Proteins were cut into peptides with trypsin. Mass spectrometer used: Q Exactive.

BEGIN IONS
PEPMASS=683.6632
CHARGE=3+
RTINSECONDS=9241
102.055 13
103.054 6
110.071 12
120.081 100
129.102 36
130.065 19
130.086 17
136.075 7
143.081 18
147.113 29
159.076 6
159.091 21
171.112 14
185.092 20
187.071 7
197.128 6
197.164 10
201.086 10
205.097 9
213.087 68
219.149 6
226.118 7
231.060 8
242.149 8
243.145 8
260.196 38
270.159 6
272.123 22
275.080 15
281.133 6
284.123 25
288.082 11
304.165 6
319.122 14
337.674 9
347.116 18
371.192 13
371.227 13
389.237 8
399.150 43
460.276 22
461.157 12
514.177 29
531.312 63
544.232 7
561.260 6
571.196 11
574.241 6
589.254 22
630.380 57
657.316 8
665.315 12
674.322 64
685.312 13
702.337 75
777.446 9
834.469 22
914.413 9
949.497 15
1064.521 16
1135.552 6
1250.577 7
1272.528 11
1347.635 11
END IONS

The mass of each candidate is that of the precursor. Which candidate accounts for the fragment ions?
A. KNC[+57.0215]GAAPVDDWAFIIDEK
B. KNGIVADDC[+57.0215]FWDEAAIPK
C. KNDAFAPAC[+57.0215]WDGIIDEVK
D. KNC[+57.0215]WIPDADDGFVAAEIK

KNC[+57.0215]WIPDADDGFVAAEIK (D).

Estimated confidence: very high, 99%
Fragment ions: y1 147.11 | y2 260.20 | y3 389.24 | y4 460.28 | y5 531.31 | y6 630.38 | y7 777.45 | y8 834.47 | y9 949.50 | y10 1064.52 | y11 1135.55 | y12 1250.58 | y13 1347.64 | y13 2+ 674.32 | b2 243.15 | b4 589.25 | b5 702.34 | b7 914.41 | b11 1272.53 | y1-H2O 129.10 | y1-NH3 130.09 | y3-H2O 371.23 | y13-H2O 2+ 665.32 | b2-NH3 226.12 | b5-NH3 685.31 | a4 561.26 | int. AA 143.08 | int. DA-CO 159.08 | int. VA 171.11 | int. PD-CO 185.09 | int. DA 187.07 | int. AE 201.09 | int. GF 205.10 | int. PD 213.09 | int. DD 231.06 | int. VAA 242.15 | int. AAE 272.12 | int. NC[+57.0215] 275.08 | int. PDA 284.12 | int. DDG 288.08 | int. GFV 304.17 | int. C[+57.0215]W-CO 319.12 | int. C[+57.0215]W 347.12 | int. VAAE 371.19 | int. PDAD 399.15 | int. NC[+57.0215]W 461.16 | int. PDADD 514.18 | int. PDADDG 571.20 | int. NC[+57.0215]WI 574.24 | imm(E) 102.06 | imm(F) 120.08 | imm(W) 159.09